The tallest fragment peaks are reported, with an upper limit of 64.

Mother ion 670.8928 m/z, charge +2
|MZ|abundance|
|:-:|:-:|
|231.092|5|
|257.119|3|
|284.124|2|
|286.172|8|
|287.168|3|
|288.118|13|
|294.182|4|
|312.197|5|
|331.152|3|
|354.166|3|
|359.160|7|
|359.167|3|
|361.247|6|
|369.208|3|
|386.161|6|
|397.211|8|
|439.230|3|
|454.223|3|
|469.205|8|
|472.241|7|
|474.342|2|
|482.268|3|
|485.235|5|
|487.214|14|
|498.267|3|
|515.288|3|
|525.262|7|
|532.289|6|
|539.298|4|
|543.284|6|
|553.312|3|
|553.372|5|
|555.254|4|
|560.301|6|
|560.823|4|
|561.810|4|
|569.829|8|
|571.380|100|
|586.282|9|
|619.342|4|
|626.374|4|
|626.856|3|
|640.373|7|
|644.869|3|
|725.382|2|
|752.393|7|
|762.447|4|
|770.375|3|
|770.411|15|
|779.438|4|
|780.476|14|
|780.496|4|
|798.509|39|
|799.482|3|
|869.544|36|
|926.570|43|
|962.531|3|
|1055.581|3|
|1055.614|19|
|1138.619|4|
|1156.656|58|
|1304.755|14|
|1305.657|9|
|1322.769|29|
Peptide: ALTEGAQVPLTLK
Estimated confidence: 0.99
Formula: C60H105N15O19
Monoisotopic mass: 1339.7711 Da
Backbone bonds with an ion: 7 of 12
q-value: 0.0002
Protein: Copper(I)-binding protein (CCNA_03617, A0A0H3CFF5)
Location: 113-125
Taxon: Caulobacter vibrioides
Precursor neutral mass: 1339.771 Da
Peptide ends: one end was not made by the enzyme
Annotated peaks: 286.172 is b3 | 288.118 is internal-TEG | 359.160 is internal-TEGA | 361.247 is y3 | 397.211 is b4-H2O | 454.223 is b5-H2O | 472.241 is b5 | 525.262 is b6-H2O | 543.284 is b6 | 553.372 is y5-H2O | 569.829 is y11-H2O++ | 571.380 is y5 | 626.374 is y12-H2O++ | 626.856 is y12-NH3++ | 752.393 is b8-H2O | 770.411 is b8 | 780.496 is y7-H2O | 798.509 is y7 | 869.544 is y8 | 926.570 is y9 | 962.531 is b10-H2O | 1055.614 is y10 | 1156.656 is y11

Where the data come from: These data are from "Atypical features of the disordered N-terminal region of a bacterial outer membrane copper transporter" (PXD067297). Source species: Caulobacter vibrioides NA1000. Experimental condition: strain: NA1000; medium: PYE. The protein sample was treated with trypsin for digestion. Measured on timsTOF Pro.